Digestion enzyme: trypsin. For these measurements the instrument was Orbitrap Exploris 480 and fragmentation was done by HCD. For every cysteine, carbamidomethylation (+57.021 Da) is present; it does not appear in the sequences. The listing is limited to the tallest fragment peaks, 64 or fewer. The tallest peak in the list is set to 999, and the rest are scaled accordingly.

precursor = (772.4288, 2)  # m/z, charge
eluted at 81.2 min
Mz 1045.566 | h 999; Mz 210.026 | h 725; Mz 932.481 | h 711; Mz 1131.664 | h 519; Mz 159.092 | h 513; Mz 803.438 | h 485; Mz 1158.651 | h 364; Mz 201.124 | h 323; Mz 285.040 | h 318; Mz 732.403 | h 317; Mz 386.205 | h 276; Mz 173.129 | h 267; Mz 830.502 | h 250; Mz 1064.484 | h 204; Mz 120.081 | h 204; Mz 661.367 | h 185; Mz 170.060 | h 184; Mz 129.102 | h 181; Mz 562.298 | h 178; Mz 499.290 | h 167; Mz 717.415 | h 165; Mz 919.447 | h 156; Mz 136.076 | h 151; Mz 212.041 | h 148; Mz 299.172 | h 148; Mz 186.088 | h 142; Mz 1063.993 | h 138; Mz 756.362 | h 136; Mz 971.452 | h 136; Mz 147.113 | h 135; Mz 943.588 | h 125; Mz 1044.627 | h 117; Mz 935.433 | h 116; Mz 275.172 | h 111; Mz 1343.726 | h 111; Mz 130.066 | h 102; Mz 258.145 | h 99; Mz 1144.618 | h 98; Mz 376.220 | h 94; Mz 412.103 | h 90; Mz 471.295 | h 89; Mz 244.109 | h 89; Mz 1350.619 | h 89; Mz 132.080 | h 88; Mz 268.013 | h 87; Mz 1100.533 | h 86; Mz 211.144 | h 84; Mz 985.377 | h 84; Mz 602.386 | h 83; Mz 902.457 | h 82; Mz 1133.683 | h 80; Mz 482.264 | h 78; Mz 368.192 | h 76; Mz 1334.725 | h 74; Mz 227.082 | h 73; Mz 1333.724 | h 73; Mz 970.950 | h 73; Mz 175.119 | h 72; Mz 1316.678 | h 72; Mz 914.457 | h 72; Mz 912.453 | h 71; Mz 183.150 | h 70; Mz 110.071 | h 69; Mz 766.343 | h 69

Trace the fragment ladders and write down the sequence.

The precursor ion (m/z 772.4288, charge 2+) has a neutral mass of 1542.843 Da.

y ions read from the C-terminal end; the starting point is water plus a proton (19.018):
y1 175.119: +156.101 = R
y? 562.298: +387.179 = a gap that this step does not resolve
y? 661.367: +99.069 = V
y? 732.403: +71.036 = A
y? 803.438: +71.035 = A
y? 932.481: +129.043 = E
y? 1045.566: +113.085 = L/I
y? 1158.651: +113.085 = L/I
y? 1343.726: +185.075 = a mass that would fit A + N, or G + Q
The whole peptide (MH+) lies 200.12 above the last y ion, matching a mass that would fit L/I + S, or T + V

b series, read from the N-terminus, beginning at a proton (1.007):
b2 201.124: +200.117 = a mass that would fit L/I + S, or T + V
b3 258.145: +57.021 = G
b4 386.205: +128.060 = Q
b5 499.290: +113.085 = L/I

Reading, N- to C-terminus: <gap 200.117>GQLLEAAV<gap 387.179>R (unresolved stretches are given as masses). I and L are not distinguished.

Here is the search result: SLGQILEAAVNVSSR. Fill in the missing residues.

Gap 200.117 -> SL (200.116)
Gap 387.179 -> NVSS (387.175)
The whole peptide comes to 1542.837 Da, against 1542.843 measured.

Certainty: 99%
Peak labels: 175.119 y1, 562.298 y5, 661.367 y6, 732.403 y7, 803.438 y8, 932.481 y9, 1045.566 y10, 1158.651 y11, 1343.726 y13, 201.124 b2, 258.145 b3, 386.205 b4, 499.290 b5, 368.192 b4-H2O, 482.264 b5-NH3, 173.129 a2, 471.295 a5, 186.088 GQ internal, 299.172 LGQ internal